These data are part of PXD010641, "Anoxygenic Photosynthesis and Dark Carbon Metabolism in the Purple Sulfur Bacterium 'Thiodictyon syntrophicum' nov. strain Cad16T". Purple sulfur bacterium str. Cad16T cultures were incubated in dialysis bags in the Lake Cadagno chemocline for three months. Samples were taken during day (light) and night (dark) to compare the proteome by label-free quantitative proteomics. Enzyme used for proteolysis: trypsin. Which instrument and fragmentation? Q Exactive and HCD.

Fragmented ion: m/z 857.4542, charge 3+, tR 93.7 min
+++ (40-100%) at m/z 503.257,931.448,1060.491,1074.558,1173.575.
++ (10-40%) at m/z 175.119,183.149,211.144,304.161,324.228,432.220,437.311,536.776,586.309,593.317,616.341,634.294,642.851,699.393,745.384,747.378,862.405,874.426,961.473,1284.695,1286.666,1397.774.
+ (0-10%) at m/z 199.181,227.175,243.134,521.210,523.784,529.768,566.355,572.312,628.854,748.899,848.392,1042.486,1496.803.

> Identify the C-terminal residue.
Arginine, R.

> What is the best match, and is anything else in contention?
#1 LVDPHGGGDLLPLLLEGEELAQER	99%

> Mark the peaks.
175.119 -> y(1), 304.161 -> y(2), 432.220 -> y(3), 503.257 -> y(4), 616.341 -> y(5), 745.384 -> y(6), 874.426 -> y(7), 931.448 -> y(8), 1060.491 -> y(9), 1173.575 -> y(10), 1286.666 -> y(11), 1496.803 -> y(13), 748.899 -> y(13) 2+, 848.392 -> b(9), 961.473 -> b(10), 1074.558 -> b(11), 586.309 -> b(12) 2+, 1284.695 -> b(13), 642.851 -> b(13) 2+, 1397.774 -> b(14), 699.393 -> b(14) 2+, 1042.486 -> y(9)-H2O, 183.149 -> int LP-CO, 199.181 -> int LL-CO, 211.144 -> int LP, 227.175 -> int LL, 243.134 -> int LE, 324.228 -> int LLP, 437.311 -> int LLPL, 521.210 -> int PHGGGD, 566.355 -> int PLLLE

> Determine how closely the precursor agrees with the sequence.
Compared with the calculated m/z (857.4535), the error amounts to +0.8 ppm.

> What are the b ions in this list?
b9, b10, b11, b12, b13 and b14.